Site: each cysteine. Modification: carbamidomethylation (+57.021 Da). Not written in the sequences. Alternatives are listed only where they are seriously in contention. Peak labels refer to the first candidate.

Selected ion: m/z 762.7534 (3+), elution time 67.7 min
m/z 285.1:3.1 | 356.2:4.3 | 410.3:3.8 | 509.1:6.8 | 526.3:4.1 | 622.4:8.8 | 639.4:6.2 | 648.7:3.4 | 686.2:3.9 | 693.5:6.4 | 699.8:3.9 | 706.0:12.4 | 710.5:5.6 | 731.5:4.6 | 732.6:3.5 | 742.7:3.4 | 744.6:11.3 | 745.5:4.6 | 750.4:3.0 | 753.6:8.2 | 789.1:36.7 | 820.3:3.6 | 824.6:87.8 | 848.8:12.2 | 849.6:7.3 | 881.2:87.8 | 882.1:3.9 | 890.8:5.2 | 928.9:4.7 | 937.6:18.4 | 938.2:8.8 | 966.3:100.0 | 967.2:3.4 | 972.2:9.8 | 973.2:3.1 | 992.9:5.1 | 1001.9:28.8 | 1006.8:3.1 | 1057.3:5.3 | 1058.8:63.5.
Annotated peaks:
731.5	y6
753.6	y13++
789.1	y14++ +A
824.6	y15++ +A
881.2	y16++ +L
937.6	y17++ +L
966.3	y18++ +G
1001.9	y19++ +A
1058.8	y20++ +N
285.1	b3 +AVN
356.2	b4 +A
526.3	b6 +GL
639.4	b7 +L
710.5	b8 +A
744.6	y13-H2O++
622.4	b7-NH3
693.5	b8-NH3
Leading candidate: AVNAGLLAAQILSAFDEDLARK
Confidence in the match: good
Protein: N5-carboxyaminoimidazole ribonucleotide mutase (purE, P12044)
Precursor neutral mass: 2285.238 Da
Cleavage: one end was not made by the enzyme
Residues whose order the peaks leave open: A1-V2, Q10-D16, E17-K22

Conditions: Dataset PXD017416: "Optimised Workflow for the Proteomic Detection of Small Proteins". In terms of species, the sample is from Bacillus subtilis subsp. subtilis str. 168. Conditions of this sample: strain: 168 trp+; material: cells (intracellular proteins); extract: Lys-C digest; method: LTQ Orbitrap Elite, CID. Peptides were fragmented with CID. Fragment masses are of low resolution, good to about 0.5 m/z.